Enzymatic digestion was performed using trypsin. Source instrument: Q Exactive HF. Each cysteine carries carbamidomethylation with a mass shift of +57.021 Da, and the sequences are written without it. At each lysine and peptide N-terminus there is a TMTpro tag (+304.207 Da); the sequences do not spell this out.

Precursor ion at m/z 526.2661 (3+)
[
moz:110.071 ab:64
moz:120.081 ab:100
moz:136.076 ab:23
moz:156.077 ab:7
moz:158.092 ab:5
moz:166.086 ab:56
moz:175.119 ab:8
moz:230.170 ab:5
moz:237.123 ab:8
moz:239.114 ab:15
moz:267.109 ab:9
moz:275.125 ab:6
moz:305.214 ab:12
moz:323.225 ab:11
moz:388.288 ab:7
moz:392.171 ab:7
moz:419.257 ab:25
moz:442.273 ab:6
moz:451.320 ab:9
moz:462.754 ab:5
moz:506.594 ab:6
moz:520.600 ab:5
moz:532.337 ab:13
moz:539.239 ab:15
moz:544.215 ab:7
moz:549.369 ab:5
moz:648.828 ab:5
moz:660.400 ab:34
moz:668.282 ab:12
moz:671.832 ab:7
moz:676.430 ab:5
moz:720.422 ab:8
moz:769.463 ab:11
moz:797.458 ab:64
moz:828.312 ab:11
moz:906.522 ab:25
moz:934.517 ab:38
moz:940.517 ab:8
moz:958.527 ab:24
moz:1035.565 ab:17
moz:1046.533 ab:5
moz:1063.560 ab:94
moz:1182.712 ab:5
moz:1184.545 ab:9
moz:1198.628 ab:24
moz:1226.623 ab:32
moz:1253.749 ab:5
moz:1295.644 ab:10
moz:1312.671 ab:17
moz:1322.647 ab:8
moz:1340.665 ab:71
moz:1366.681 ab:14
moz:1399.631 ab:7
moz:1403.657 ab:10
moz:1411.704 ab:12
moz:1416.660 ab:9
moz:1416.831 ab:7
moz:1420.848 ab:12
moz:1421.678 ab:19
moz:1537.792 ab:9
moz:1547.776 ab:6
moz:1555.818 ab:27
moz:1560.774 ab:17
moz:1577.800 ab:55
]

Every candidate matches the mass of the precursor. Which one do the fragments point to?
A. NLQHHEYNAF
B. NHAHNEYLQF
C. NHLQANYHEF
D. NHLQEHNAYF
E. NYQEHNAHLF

Candidate A: NLQHHEYNAF. Matches (b and y ions) = 11 for A, 3 for B, 4 for C, 5 for D and 3 for E.

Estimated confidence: confident
Marked peaks:
mz,ion
110.071,H immonium
120.081,F immonium
136.076,Y immonium
166.086,y1
237.123,y2
239.114,int. HE-CO
267.109,int. HE
275.125,int. HH
305.214,whole tag
419.257,b1
532.337,b2
544.215,int. HEYN
660.400,b3
769.463,a4
797.458,b4
906.522,a5
934.517,b5
1035.565,a6
1046.533,b6-NH3
1063.560,b6
1198.628,a7
1226.623,b7
1312.671,a8
1322.647,b8-H2O
1340.665,b8
1411.704,b9